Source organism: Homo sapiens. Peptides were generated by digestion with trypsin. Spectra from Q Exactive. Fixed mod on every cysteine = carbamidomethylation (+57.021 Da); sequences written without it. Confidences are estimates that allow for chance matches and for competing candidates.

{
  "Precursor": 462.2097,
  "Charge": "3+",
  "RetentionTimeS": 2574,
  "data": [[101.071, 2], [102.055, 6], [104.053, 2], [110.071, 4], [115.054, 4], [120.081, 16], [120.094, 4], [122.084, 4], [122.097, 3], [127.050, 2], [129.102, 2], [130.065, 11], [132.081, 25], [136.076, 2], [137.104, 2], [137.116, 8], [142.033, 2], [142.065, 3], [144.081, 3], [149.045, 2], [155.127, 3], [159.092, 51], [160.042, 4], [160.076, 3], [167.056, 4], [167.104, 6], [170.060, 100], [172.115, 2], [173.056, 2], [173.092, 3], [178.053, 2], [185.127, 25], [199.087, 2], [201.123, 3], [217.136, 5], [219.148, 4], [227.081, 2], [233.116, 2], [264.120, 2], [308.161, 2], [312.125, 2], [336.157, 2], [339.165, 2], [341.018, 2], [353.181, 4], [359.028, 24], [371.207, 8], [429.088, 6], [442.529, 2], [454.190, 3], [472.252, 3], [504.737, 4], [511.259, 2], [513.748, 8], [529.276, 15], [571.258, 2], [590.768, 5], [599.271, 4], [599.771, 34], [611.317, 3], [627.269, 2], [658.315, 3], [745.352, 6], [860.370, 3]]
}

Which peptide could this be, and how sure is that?
WGDR[+10.0083]DSEGTWR[+10.0083], probability 99%

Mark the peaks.
185.13 y1 +R[+10.0083], 371.21 y2 +W, 472.25 y3 +T, 529.28 y4 +G, 658.32 y5 +E, 745.35 y6 +S, 860.37 y7 +D, 513.75 y8++ +R[+10.0083], 571.26 y9++ +D, 599.77 y10++ +G, 511.26 y4-H2O, 504.74 y8-H2O++, 590.77 y10-H2O++, 312.13 b5-NH3++, 339.17 int. GDR[+10.0083], 454.19 int. GDR[+10.0083]D, 102.06 Imm-E, 159.09 Imm-W

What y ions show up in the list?
y1, y2, y3, y4, y5, y6, y7, y8, y9 and y10.

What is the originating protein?
Eukaryotic translation initiation factor 3 subunit A (EIF3A, Q14152), residues 890 to 900.

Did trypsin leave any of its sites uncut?
Zero.